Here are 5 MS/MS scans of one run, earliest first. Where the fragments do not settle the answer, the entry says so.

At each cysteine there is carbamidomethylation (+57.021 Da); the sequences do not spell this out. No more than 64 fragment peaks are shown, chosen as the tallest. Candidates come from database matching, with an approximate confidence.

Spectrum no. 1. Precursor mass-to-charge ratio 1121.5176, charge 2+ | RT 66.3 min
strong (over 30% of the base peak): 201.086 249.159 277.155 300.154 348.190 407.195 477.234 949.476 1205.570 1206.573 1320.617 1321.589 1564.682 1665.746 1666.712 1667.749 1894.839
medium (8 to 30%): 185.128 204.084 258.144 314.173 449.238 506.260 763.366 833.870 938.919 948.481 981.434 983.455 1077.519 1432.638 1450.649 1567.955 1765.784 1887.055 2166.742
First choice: YLAEVTDEDGAEGKQEVMEK selected as M+1 (99%)
Explained peaks: {"277.155": "b2", "249.159": "a2", "1206.573": "y11 M+1", "477.234": "b4", "1665.746": "y15", "1205.570": "y11", "1320.617": "y12", "348.190": "b3", "407.195": "y3", "1564.682": "y14", "300.154": "int. AEV", "949.476": "y8 M+1", "201.086": "int. AE", "948.481": "y8", "763.366": "y6", "1077.519": "y9", "983.455": "b18²⁺", "1432.638": "y13-NH3", "258.144": "y2-H2O", "938.919": "y17-NH3²⁺", "449.238": "a4", "314.173": "int. LAE", "185.128": "int. LA", "506.260": "y4"}

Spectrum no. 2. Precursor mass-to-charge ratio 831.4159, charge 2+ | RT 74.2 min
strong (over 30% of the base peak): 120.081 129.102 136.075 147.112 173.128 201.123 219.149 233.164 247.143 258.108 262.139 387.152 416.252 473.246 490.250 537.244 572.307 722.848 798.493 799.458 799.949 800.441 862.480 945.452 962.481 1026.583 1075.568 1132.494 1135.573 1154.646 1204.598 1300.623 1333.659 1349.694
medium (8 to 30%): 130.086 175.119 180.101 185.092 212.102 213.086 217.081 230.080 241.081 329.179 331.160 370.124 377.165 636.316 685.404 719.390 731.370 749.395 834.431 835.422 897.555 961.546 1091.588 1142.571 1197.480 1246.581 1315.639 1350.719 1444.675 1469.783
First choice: SLQEELQN(deam)TKIDDK (98%)
Explained peaks: {"129.102": "y1-H2O", "173.128": "a2", "1075.568": "y9", "262.139": "y2", "945.452": "y8-NH3", "1333.659": "y11", "147.112": "y1", "201.123": "b2", "490.250": "y4", "1204.598": "y10", "387.152": "int. QEE", "962.481": "y8", "722.848": "y12-NH3²⁺", "834.431": "y7", "130.086": "y1-NH3", "719.390": "y6", "377.165": "y3", "329.179": "b3", "1444.675": "y12-NH3", "731.370": "y12²⁺", "1315.639": "y11-H2O"}

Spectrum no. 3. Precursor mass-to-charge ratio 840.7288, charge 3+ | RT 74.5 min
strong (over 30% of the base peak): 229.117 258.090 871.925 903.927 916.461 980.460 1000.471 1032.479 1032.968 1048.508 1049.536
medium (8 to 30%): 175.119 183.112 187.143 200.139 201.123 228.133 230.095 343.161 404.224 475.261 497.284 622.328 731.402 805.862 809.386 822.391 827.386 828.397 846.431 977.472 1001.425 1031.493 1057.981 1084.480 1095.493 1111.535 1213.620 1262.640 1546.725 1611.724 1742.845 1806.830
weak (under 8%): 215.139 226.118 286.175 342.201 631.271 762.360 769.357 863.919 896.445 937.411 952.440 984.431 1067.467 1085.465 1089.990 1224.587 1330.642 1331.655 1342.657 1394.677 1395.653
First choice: IDINPCPVSEGNKDPNM(ox)FAGTAR selected as M+1 (95%)
Explained peaks: {"916.461": "y9-CH4SO", "980.460": "y9", "903.927": "y17²⁺", "1032.479": "y19²⁺", "229.117": "b2", "871.925": "y17-CH4SO²⁺", "1000.471": "y19-CH4SO²⁺", "201.123": "a2", "175.119": "y1", "1095.493": "y10", "475.261": "y5", "1031.493": "y10-CH4SO", "404.224": "y4", "343.161": "int. DIN", "1546.725": "y15-CH4SO", "622.328": "y6", "1742.845": "y17-CH4SO", "1806.830": "y17", "805.862": "y15²⁺", "1331.655": "y13-CH4SO M+1", "762.360": "y14²⁺", "342.201": "b3", "1330.642": "y13-CH4SO", "769.357": "y7"}

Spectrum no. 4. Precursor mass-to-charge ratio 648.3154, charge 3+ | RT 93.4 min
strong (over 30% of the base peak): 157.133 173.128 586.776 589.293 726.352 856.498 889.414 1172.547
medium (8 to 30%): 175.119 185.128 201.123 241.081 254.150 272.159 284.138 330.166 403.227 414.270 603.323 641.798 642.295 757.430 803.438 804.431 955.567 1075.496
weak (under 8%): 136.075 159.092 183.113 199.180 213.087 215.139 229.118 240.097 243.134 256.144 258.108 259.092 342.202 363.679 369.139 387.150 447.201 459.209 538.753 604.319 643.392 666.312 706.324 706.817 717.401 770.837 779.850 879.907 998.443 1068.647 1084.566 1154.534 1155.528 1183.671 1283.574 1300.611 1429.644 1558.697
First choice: unidentified

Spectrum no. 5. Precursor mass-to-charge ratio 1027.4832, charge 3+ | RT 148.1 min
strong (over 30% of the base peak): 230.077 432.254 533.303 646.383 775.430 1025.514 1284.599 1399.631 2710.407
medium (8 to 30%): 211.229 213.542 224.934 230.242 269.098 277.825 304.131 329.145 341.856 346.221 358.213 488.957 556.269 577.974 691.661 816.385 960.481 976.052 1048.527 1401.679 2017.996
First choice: DNVAGVM(ox)LPIFESYQDGSDSYELTGLSR selected as M+1 (90%)
Explained peaks: {"1284.599": "y12", "1025.514": "y9", "1399.631": "y13", "533.303": "y5", "230.077": "b2", "432.254": "y4", "646.383": "y6", "775.430": "y7", "816.385": "b8", "304.131": "int. GVM(ox)", "556.269": "b6", "329.145": "b3", "358.213": "y3-NH3"}

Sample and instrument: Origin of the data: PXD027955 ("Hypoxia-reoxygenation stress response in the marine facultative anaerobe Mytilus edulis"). Sample origin: Mytilus edulis. Experimental condition: material: digestive gland mitochondria; extract: phosphoprotein enrichment; treatment: hypoxia-reoxygenation (10 min anoxia, 15 min reoxygenation). The sample was digested using trypsin. Source instrument: Q Exactive.